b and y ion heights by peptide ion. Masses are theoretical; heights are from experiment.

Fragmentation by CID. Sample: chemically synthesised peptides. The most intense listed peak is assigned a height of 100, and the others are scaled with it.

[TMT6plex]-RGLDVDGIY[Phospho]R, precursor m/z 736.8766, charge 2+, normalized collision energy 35
-----
mass_to_charge=386.271 y=6 id=b1+
mass_to_charge=401.678 y=3 id=y6++
mass_to_charge=418.149 y=2 id=y2+
mass_to_charge=443.293 y=3 id=b2+
mass_to_charge=528.306 y=5 id=b8++
mass_to_charge=531.233 y=3 id=y3+
mass_to_charge=544.245 y=2 id=y9++
mass_to_charge=556.377 y=6 id=b3+
mass_to_charge=588.254 y=100 id=y4+
mass_to_charge=649.821 y=5 id=b9++
mass_to_charge=671.404 y=65 id=b4+
mass_to_charge=703.281 y=10 id=y5+
mass_to_charge=770.472 y=4 id=b5+
mass_to_charge=802.349 y=44 id=y6+
mass_to_charge=885.499 y=97 id=b6+
mass_to_charge=917.376 y=4 id=y7+
mass_to_charge=942.521 y=1 id=b7+
mass_to_charge=1030.460 y=1 id=y8+
mass_to_charge=1055.605 y=4 id=b8+
mass_to_charge=1087.482 y=6 id=y9+
mass_to_charge=1298.634 y=8 id=b9+
-----

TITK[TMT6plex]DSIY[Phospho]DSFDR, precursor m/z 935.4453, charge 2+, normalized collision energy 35
-----
mass_to_charge=290.146 y=1 id=y2+
mass_to_charge=316.187 y=1 id=b3+
mass_to_charge=437.214 y=3 id=y3+
mass_to_charge=438.255 y=3 id=b6++
mass_to_charge=498.197 y=1 id=y7++
mass_to_charge=524.246 y=73 id=y4+
mass_to_charge=616.312 y=3 id=b8++
mass_to_charge=639.273 y=6 id=y5+
mass_to_charge=673.445 y=28 id=b4+
mass_to_charge=717.342 y=3 id=b10++
mass_to_charge=777.856 y=9 id=y10++
mass_to_charge=788.472 y=100 id=b5+
mass_to_charge=790.876 y=14 id=b11++
mass_to_charge=828.379 y=43 id=y11++
mass_to_charge=848.389 y=12 id=b12++
mass_to_charge=875.504 y=8 id=b6+
mass_to_charge=882.303 y=31 id=y6+
mass_to_charge=988.588 y=15 id=b7+
mass_to_charge=995.387 y=5 id=y7+
mass_to_charge=1082.419 y=77 id=y8+
mass_to_charge=1197.446 y=15 id=y9+
mass_to_charge=1231.617 y=3 id=b8+
mass_to_charge=1346.644 y=43 id=b9+
mass_to_charge=1433.676 y=3 id=b10+
mass_to_charge=1580.745 y=2 id=b11+
mass_to_charge=1655.752 y=1 id=y11+
mass_to_charge=1695.772 y=20 id=b12+
-----

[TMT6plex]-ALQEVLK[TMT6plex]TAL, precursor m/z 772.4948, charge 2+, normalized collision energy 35
-----
mass_to_charge=301.207 y=12 id=b1+
mass_to_charge=414.291 y=17 id=b2+
mass_to_charge=501.823 y=8 id=y7++
mass_to_charge=542.350 y=16 id=b3+
mass_to_charge=565.853 y=3 id=y8++
mass_to_charge=620.905 y=66 id=b7++
mass_to_charge=622.395 y=8 id=y9++
mass_to_charge=661.445 y=22 id=y4+
mass_to_charge=671.393 y=82 id=b4+
mass_to_charge=706.948 y=100 id=b9++
mass_to_charge=873.597 y=17 id=y6+
mass_to_charge=883.545 y=14 id=b6+
mass_to_charge=1002.640 y=18 id=y7+
mass_to_charge=1130.698 y=16 id=y8+
mass_to_charge=1243.782 y=13 id=y9+
-----

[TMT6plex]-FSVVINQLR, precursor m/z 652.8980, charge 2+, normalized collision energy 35
-----
mass_to_charge=288.203 y=7 id=y2+
mass_to_charge=322.198 y=1 id=y5++
mass_to_charge=377.239 y=34 id=b1+
mass_to_charge=416.262 y=5 id=y3+
mass_to_charge=464.271 y=35 id=b2+
mass_to_charge=530.305 y=17 id=y4+
mass_to_charge=563.339 y=52 id=b3+
mass_to_charge=643.389 y=51 id=y5+
mass_to_charge=662.407 y=82 id=b4+
mass_to_charge=742.457 y=46 id=y6+
mass_to_charge=775.492 y=62 id=b5+
mass_to_charge=841.525 y=29 id=y7+
mass_to_charge=889.534 y=24 id=b6+
mass_to_charge=928.557 y=100 id=y8+
mass_to_charge=1017.593 y=37 id=b7+
mass_to_charge=1130.677 y=27 id=b8+
-----

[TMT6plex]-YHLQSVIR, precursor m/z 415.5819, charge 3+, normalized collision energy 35
-----
mass_to_charge=175.119 y=8 id=y1+
mass_to_charge=265.650 y=17 id=b2++
mass_to_charge=288.203 y=6 id=y2+
mass_to_charge=301.685 y=3 id=y5++
mass_to_charge=322.192 y=17 id=b3++
mass_to_charge=358.227 y=17 id=y6++
mass_to_charge=386.221 y=53 id=b4++
mass_to_charge=387.271 y=14 id=y3+
mass_to_charge=393.234 y=11 id=b1+
mass_to_charge=426.756 y=2 id=y7++
mass_to_charge=429.737 y=6 id=b5++
mass_to_charge=474.303 y=83 id=y4+
mass_to_charge=479.271 y=4 id=b6++
mass_to_charge=530.292 y=100 id=b2+
mass_to_charge=535.813 y=4 id=b7++
mass_to_charge=602.362 y=51 id=y5+
mass_to_charge=643.377 y=19 id=b3+
mass_to_charge=715.446 y=6 id=y6+
-----